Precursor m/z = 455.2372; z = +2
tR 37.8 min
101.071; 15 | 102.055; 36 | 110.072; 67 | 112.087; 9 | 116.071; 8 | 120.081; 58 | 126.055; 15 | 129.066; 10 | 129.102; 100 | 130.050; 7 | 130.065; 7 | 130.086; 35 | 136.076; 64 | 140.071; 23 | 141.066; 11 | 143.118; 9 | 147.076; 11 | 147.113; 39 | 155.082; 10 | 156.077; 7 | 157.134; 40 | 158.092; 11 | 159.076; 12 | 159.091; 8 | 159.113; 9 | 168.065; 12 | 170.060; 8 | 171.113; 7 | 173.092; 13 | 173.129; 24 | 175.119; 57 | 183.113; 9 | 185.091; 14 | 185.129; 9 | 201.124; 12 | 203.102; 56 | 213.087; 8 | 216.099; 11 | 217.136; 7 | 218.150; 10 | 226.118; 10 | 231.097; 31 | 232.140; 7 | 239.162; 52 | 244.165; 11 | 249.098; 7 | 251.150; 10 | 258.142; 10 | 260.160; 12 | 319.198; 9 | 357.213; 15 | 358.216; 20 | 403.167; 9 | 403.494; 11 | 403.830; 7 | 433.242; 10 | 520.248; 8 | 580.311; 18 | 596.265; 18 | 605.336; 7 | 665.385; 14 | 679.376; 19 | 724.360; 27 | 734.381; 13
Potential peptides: {"TEVFNTAK": 0.99}
Elemental formula: C40H64N10O14; Error: -0.5 ppm; Cleavages seen: 6 of 7; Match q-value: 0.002; Precursor neutral mass: 908.460 Da
Fragment ions:
mz,ion
102.055,imm(E)
120.081,imm(F)
129.102,y1-H2O
130.086,y1-NH3
147.113,y1
201.124,y2-NH3
203.102,a2
213.087,b2-H2O
218.150,y2
231.097,b2
319.198,y3
433.242,y4
580.311,y5
679.376,y6

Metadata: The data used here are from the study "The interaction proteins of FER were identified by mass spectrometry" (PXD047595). Taxon: Arabidopsis thaliana. Protease used: trypsin. Fragmentation: HCD; instrument: Q Exactive Plus.